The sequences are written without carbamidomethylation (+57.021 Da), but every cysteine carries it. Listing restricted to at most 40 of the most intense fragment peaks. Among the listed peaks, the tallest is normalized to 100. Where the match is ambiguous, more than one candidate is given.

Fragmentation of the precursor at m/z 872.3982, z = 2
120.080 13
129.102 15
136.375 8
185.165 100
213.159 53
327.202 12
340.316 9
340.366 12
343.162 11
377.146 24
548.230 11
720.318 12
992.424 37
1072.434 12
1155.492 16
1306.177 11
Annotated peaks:
- y5, 548.23
- y7, 720.32
- y10, 992.42
- y11, 1155.49
- b2, 213.16
- b3, 327.20
- a2, 185.17
- int LND, 343.16
- int NDF, 377.15
- immonium F, 120.08
Possible identities:
  VLNDFYSGQTANKDGD (very likely, 90%)
Modified residues: none
Elemental formula: C74H110N20O29
Monoisotopic mass: 1742.7748 Da
Mass error: +4.1 ppm
Share of listed intensity explained: 81%
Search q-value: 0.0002
Residues whose order the peaks leave open: V1-L2, D4-F5, S7-Q9, T10-A11, N12-D16

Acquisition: The sample is from Trichoplax sp. H2. Sample details: material: whole animals. Digestion enzyme: trypsin. Run on Q Exactive, fragmented with HCD.